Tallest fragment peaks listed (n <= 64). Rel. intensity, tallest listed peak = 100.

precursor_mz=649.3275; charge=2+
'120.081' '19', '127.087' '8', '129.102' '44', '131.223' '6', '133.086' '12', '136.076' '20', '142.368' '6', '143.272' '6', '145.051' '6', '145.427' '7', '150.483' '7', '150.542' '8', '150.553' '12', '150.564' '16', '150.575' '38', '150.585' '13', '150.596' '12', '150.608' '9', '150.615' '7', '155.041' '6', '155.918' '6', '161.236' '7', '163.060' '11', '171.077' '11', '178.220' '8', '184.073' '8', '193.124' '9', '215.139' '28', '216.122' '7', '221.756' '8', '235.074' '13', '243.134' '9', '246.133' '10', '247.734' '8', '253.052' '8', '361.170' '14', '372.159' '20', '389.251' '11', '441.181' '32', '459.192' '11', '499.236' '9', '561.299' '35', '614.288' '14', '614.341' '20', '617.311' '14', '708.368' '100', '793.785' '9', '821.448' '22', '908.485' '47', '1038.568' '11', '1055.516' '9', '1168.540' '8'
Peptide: EIM[Oxidation]SIFGDITR
P(correct): 0.99
Elemental formula: C56H92N14O19S
Theoretical neutral mass: 1296.6384 Da
Matched intensity: 39%
Backbone bonds with an ion: 6 of 10
Species: Homo sapiens
Neutral mass: 1296.640 Da
Fragment matches:
'120.081' '19' [Imm-F], '127.087' '8' [?], '129.102' '44' [?], '131.223' '6' [?], '133.086' '12' [?], '136.076' '20' [?], '142.368' '6' [?], '143.272' '6' [?], '145.051' '6' [?], '145.427' '7' [?], '150.483' '7' [?], '150.542' '8' [?], '150.553' '12' [?], '150.564' '16' [?], '150.575' '38' [?], '150.585' '13' [?], '150.596' '12' [?], '150.608' '9' [?], '150.615' '7' [?], '155.041' '6' [?], '155.918' '6' [?], '161.236' '7' [?], '163.060' '11' [?], '171.077' '11' [?], '178.220' '8' [?], '184.073' '8' [?], '193.124' '9' [?], '215.139' '28' [a(2)], '216.122' '7' [?], '221.756' '8' [?], '235.074' '13' [?], '243.134' '9' [b(2)], '246.133' '10' [?], '247.734' '8' [?], '253.052' '8' [?], '361.170' '14' [?], '372.159' '20' [b(3)-H2O], '389.251' '11' [y(3)], '441.181' '32' [?], '459.192' '11' [b(4)-H2O], '499.236' '9' [?], '561.299' '35' [y(5)], '614.288' '14' [?], '614.341' '20' [?], '617.311' '14' [?], '708.368' '100' [y(6)], '793.785' '9' [?], '821.448' '22' [y(7)], '908.485' '47' [y(8)], '1038.568' '11' [?], '1055.516' '9' [y(9)], '1168.540' '8' [?]

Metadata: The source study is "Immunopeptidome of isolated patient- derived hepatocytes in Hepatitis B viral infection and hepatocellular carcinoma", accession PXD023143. This sample is of Homo sapiens origin. Recorded for this sample: extract: HLA-I bound peptides (immunoprecipitation). Prep note: protease digestion skipped. Mass spectrometer: Orbitrap Fusion Lumos. Fragmentation method: HCD.